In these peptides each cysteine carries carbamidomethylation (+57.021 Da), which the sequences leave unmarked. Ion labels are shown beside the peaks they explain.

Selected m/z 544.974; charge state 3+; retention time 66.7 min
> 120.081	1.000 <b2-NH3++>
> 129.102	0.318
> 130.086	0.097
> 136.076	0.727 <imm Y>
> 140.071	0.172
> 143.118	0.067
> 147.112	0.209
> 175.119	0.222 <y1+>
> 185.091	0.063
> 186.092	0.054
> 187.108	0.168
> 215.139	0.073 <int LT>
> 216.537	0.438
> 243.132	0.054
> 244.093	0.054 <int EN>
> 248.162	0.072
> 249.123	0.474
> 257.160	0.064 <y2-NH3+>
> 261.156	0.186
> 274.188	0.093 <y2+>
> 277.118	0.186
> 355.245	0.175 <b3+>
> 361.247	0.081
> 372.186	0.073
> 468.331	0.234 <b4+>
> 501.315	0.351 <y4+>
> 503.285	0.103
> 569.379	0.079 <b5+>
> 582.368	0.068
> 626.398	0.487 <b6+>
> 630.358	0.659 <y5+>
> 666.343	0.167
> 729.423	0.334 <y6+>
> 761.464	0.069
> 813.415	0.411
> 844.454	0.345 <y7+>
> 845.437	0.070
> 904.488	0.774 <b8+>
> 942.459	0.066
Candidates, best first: {"RVVLTGYDVENIVR": 0.99}
Calculated mass: 1631.8995 Da | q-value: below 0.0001 | Protein match: Ribonuclease J (rnj, A0AAX1K353) | Residues: 248-261 | Stretches of unproven order: R1-V3, N11-I12

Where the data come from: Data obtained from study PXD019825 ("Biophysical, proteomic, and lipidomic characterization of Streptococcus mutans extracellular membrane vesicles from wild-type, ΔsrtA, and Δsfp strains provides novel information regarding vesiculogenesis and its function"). Taxonomy: Streptococcus mutans serotype C. The sample: material: cytoplasmic membrane; medium: Terleckyj defined medium; genotype: sfp deletion. For digestion, trypsin was used. The spectra were recorded on Q Exactive HF.